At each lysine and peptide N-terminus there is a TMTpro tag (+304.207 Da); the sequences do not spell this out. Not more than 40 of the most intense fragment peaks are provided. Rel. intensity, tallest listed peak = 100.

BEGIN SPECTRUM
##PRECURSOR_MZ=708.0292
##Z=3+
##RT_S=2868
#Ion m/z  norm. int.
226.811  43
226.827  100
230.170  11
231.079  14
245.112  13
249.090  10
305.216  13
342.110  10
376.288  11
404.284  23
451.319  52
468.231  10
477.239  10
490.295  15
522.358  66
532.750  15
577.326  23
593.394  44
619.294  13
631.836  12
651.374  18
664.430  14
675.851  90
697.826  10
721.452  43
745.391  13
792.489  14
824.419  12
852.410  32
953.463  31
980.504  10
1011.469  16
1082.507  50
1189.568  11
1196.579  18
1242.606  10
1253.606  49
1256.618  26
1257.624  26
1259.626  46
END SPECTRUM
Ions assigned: 305.216 -> whole tag; 451.319 -> y1; 490.295 -> b2; 522.358 -> y2; 577.326 -> b3; 593.394 -> y3; 664.430 -> y4; 721.452 -> y5; 792.489 -> y6; 824.419 -> a5; 852.410 -> b5; 953.463 -> b6; 1082.507 -> b7
Proposed peptides:
  NASGW(+31.99)TEM(+15.99)TAGAAAK - fairly confident, 90%
Chemical formula: C77[13C]14H146N20[15N]4O31S | Precursor error: +0.0 ppm | Explained intensity: 39% | Cleavages seen: 11 of 14 | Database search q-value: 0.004 | Protein's organism: Bdellovibrio bacteriovorus | Measured neutral mass: 2121.066 Da | Residues whose order the peaks leave open: N1-A2, G4-W5, M8-T9

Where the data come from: The peptides result from digestion with trypsin. The peptides were measured on Orbitrap Fusion Lumos.